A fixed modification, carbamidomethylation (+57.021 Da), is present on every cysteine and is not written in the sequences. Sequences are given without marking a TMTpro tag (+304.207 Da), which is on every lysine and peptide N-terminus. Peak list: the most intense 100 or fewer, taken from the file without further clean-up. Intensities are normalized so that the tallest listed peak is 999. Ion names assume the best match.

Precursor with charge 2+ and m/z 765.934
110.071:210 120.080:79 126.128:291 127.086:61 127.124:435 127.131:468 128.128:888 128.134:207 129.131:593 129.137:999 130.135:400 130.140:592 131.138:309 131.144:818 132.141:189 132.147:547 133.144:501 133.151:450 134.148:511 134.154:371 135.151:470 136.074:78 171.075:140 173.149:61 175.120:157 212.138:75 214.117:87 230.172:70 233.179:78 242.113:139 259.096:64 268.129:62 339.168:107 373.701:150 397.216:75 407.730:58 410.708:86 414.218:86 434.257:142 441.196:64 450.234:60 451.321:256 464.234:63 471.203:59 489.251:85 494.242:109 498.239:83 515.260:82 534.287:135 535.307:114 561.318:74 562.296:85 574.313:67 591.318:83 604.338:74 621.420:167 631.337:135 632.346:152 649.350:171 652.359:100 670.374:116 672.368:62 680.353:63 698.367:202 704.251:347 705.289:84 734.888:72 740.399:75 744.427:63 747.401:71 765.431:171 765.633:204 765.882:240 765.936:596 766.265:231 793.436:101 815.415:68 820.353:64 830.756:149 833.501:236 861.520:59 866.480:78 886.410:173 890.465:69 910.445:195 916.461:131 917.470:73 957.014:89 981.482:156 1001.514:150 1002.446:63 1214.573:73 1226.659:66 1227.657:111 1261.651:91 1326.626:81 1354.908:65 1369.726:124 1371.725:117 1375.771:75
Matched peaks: reporter (129.137); reporter (128.128); reporter (131.144); prec^2+ (765.936); reporter (129.131); reporter (130.140); reporter (132.147); reporter (134.148); reporter (133.144); reporter (135.151); reporter (127.131); reporter (133.151); reporter (127.124); reporter (130.135); reporter (134.154); reporter (131.138); reporter (126.128); y(1) (451.321); y(5) (833.501); reporter (128.134); b(3) (698.367); b(5) (910.445); reporter (132.141); y(3) (621.420); b(6) (981.482); b(1) (434.257); a(3) (670.374); b(2) (535.307); imm Y (136.074); b(3)-18 (680.353)
Assignment: ETYPDAVK, 98%
PTMs: only the fixed ones; Formula: C57[13C]14H113N11[15N]4O21; Bond coverage: 6 of 7; Source protein: Non-structural maintenance of chromosomes element 1 homolog (NSMCE1, Q8WV22); Taxon: Homo sapiens; Precursor neutral mass: 1529.853 Da; Stretches of unproven order: P4-D5

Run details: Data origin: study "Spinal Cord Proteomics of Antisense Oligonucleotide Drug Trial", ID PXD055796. Sampled organism(s): Homo sapiens. Recorded for this sample: run type: fraction series; material: spinal cord tissue; extract: high-pH reversed-phase peptide fraction; fraction: 62. Proteolysis was carried out with trypsin. The measurements used Orbitrap Astral as the mass spectrometer and HCD for fragmentation.